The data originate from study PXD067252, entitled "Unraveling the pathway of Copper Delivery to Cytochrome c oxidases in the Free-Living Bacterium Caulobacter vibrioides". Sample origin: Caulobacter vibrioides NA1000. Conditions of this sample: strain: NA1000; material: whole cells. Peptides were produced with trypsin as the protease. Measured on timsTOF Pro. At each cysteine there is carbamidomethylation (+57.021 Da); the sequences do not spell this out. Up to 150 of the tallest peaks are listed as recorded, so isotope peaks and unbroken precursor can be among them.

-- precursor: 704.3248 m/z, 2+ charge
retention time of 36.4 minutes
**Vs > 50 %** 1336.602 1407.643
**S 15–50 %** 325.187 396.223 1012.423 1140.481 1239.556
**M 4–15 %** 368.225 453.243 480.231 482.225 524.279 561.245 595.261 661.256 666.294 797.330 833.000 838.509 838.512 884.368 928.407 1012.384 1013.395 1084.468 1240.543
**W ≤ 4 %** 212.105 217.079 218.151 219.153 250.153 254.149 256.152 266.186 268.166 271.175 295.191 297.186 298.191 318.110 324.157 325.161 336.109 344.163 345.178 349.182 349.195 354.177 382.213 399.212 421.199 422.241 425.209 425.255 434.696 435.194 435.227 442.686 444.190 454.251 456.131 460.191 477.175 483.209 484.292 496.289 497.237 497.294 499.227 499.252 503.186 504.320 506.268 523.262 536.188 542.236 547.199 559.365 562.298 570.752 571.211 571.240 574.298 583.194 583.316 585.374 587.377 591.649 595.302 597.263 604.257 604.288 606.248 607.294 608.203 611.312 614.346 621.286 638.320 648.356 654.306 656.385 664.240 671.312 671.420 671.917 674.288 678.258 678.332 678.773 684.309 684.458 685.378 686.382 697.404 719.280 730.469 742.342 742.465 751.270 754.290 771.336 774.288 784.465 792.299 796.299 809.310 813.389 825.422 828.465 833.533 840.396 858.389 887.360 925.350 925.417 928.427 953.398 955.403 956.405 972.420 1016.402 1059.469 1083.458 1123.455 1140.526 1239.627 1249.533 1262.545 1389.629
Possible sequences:
  APVGAGASMADMMAK: 99%
Modifications: none | Organism: Caulobacter vibrioides | Order taken from the database: A14-K15
Peak labels:
218.151 y2
250.153 b3-H2O
254.149 PVG internal
268.166 b3
318.110 MAD internal
325.187 b4
349.195 y3
396.223 b5
435.227 b6-H2O
442.686 y8^2+
453.243 b6
454.251 b6 iso1
480.231 y4
496.289 a7
497.294 a7 iso1
506.268 b7-H2O
524.279 b7
542.236 y11^2+
570.752 y12^2+
583.316 a8
595.261 y5
611.312 b8
666.294 y6
742.342 b9
797.330 y7
813.389 b10
884.368 y8
928.427 b11
955.403 y9
956.405 y9 iso1
1012.423 y10
1059.469 b12
1083.458 y11
1123.455 y12-NH3
1140.481 y12
1239.556 y13
1336.602 y14
1407.643 parent